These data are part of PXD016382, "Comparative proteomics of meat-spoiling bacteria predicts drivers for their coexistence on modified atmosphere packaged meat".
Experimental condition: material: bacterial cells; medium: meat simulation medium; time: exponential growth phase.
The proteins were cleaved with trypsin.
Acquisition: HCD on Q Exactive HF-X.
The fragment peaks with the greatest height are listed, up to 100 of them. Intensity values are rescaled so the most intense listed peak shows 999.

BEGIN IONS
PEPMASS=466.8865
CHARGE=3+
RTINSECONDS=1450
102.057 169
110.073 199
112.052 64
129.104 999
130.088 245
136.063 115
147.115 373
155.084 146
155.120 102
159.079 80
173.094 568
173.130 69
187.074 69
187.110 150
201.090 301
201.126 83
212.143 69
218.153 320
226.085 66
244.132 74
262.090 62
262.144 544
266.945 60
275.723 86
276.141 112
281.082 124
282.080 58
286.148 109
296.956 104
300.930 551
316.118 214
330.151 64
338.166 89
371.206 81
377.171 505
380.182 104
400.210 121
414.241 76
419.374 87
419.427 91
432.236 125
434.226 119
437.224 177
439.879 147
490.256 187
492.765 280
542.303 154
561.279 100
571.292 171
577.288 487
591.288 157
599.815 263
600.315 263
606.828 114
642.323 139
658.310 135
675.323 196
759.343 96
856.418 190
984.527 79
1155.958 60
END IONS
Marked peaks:
147.115  y1
262.144  y2
377.171  y3
490.256  y4
577.288  y5
276.141  b2
432.236  b4
561.279  b5
675.323  b6
338.166  b6²⁺
129.104  y1-H2O
130.088  y1-NH3
244.132  y2-H2O
212.143  b2-CH4SO
414.241  int. KGVE
102.057  E immonium
Top candidate: M(ox)KGVENM(ox)SIDDK
Match probability: 99%
Close rivals: none
Mods: oxidation on M1 and oxidation on M7
Precursor error: +15.0 ppm
Matched intensity: 39%
Protein: Signal recognition particle protein (ffh, A0A1D2K7G6)
Order taken from the database: M1-K2, G3-V4